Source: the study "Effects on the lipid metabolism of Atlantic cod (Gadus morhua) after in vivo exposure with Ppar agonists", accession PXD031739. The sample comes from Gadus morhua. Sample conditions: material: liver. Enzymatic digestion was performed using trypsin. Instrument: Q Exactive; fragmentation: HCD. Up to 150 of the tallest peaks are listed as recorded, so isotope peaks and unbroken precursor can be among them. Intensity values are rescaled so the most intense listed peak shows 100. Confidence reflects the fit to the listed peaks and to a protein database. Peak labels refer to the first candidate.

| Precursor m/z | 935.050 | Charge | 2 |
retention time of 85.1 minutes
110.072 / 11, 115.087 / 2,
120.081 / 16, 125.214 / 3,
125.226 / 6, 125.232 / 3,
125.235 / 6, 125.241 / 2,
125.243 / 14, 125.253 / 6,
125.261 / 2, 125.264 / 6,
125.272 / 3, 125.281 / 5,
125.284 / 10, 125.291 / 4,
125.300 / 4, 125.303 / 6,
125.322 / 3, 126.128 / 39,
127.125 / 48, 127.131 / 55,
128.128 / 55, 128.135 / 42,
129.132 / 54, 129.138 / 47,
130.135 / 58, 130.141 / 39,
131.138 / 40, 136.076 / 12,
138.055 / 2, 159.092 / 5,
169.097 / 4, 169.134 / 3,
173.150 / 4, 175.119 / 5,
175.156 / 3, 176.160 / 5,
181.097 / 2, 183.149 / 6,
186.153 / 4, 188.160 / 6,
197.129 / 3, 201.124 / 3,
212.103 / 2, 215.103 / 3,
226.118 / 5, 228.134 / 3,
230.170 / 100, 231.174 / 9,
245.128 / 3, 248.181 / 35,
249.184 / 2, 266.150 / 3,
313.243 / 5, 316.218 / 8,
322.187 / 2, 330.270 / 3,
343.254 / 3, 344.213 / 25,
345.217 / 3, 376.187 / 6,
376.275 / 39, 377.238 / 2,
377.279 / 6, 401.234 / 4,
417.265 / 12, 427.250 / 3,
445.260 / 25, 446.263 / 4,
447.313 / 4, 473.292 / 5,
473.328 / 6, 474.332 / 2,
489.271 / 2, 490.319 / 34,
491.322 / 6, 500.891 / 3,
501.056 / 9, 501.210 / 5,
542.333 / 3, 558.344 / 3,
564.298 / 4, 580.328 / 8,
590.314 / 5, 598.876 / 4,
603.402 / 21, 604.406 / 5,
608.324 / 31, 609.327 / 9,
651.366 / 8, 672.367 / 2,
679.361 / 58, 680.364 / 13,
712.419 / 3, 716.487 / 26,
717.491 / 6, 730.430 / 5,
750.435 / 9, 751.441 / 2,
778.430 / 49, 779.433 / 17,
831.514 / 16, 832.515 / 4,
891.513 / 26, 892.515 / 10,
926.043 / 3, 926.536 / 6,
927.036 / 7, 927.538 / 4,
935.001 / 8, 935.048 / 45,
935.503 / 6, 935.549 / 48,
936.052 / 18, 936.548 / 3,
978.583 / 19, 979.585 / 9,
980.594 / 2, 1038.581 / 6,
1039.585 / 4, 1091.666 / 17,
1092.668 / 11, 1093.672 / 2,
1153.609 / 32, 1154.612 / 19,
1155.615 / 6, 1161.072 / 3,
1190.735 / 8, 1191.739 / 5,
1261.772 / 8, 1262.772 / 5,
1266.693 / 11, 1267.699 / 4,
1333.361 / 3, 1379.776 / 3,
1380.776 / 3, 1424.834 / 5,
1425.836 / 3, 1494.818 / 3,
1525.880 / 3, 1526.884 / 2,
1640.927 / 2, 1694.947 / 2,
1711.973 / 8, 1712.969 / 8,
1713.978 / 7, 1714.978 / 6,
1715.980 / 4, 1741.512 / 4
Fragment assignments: 376.275 y1 | 490.319 y2 | 603.402 y3 | 716.487 y4 | 831.514 y5 | 978.583 y6 | 1091.666 y7 | 1190.735 y8 | 1261.772 y9 | 1424.834 y10 | 1525.880 y11 | 344.213 b1 | 445.260 b2 | 608.324 b3 | 679.361 b4 | 778.430 b5 | 891.513 b6 | 1038.581 b7 | 1153.609 b8 | 1266.693 b9 | 1379.776 b10 | 473.292 y2-17 | 427.250 b2-18 | 590.314 b3-18 | 316.218 a1 | 417.265 a2 | 580.328 a3 | 651.366 a4 | 750.435 a5 | 926.043 prec-18^2 | 926.536 prec-17^2 | 935.048 prec^2 | 228.134 internal IN | 376.187 internal LFD | 489.271 internal LFDI | 120.081 immonium F | 136.076 immonium Y | 230.170 whole tag | 126.128 tag reporter | 127.125 tag reporter | 127.131 tag reporter | 128.128 tag reporter | 128.135 tag reporter | 129.132 tag reporter | 129.138 tag reporter | 130.135 tag reporter | 130.141 tag reporter | 131.138 tag reporter | 231.174 whole tag isotope | 345.217 b1 isotope | 377.279 y1 isotope | 446.263 b2 isotope | 491.322 y2 isotope | 604.406 y3 isotope | 609.327 b3 isotope | 680.364 b4 isotope | 717.491 y4 isotope | 751.441 a5 isotope | 779.433 b5 isotope | 832.515 y5 isotope | 892.515 b6 isotope | 927.036 prec-17^2 isotope | 927.538 prec-17^2 2nd isotope | 935.549 prec^2 isotope | 936.052 prec^2 2nd isotope | 936.548 prec^2 3rd isotope | 979.585 y6 isotope | 980.594 y6 2nd isotope | 1039.585 b7 isotope | 1092.668 y7 isotope | 1093.672 y7 2nd isotope | 1154.612 b8 isotope | 1155.615 b8 2nd isotope | 1191.739 y8 isotope | 1262.772 y9 isotope | 1267.699 b9 isotope | 1380.776 b10 isotope | 1425.836 y10 isotope | 1526.884 y11 isotope
Likeliest peptide: [TMT6plex]-NTYAVLFDIINK[TMT6plex] [confident]
Modifications: a TMT 6/10/11-plex tag on the N-terminus and a TMT 6/10/11-plex tag on K12
Molecular formula: C82[13C]8H143N17[15N]2O23
Calculated monoisotopic mass: 1868.0813 Da
Intensity explained: 81%
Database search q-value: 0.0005
From protein: Proteasome activator complex subunit 1 (psme1, A0A8C5FVS9)
Protein's organism: Gadus morhua